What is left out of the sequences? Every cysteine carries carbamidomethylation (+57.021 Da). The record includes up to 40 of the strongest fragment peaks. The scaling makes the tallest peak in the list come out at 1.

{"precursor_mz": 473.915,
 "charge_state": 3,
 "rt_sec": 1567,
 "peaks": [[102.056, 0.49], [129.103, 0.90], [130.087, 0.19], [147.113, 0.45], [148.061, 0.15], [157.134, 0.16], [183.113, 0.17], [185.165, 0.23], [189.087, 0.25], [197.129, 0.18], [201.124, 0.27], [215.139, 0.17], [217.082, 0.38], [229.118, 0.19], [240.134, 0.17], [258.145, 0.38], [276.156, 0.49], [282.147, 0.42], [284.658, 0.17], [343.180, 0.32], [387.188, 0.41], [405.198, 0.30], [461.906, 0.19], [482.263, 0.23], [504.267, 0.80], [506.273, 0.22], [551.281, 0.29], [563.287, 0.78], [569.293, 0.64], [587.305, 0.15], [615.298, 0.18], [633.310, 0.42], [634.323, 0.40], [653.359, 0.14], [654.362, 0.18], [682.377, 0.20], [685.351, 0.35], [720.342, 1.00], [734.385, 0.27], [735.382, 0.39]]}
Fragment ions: y1 147.113; y2 276.156; y3 405.198; y4 504.267; y5 633.310; y6 720.342; b5 587.305; y1-H2O 129.103; y1-NH3 130.087; y2-H2O 258.145; y3-H2O 387.188; y5-H2O 615.298; b4-H2O 482.263; b5-H2O 569.293; b6-H2O 682.377; a1 102.056; a2 215.139; internal-SL-H2O 183.113; internal-ES-CO 189.087; internal-SL 201.124; internal-ES 217.082; internal-EV 229.118
Rank 1: ELKESLSEVEEK - 99%
Backbone bonds with an ion: 7 of 11 | Source protein: Leucine-rich repeat flightless-interacting protein 2 (LRRFIP2, Q9Y608) | Protein positions: 367-378 | Protein's organism: Homo sapiens | Order taken from the database: E1-S5

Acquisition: The sample was sourced from Homo sapiens. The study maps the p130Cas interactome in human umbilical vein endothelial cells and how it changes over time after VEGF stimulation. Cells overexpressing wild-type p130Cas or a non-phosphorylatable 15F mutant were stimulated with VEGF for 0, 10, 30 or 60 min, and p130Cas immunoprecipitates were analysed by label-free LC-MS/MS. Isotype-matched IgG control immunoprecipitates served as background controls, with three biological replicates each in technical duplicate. Experimental condition: strain: HUVEC; material: endothelial cell lysate immunoprecipitate; treatment: VEGF; time: 60 min; extract: control IP (mouse IgG); method: nanoLC-MS/MS Q Exactive, label-free DDA. Proteolysis was carried out with trypsin. Fragmented using HCD.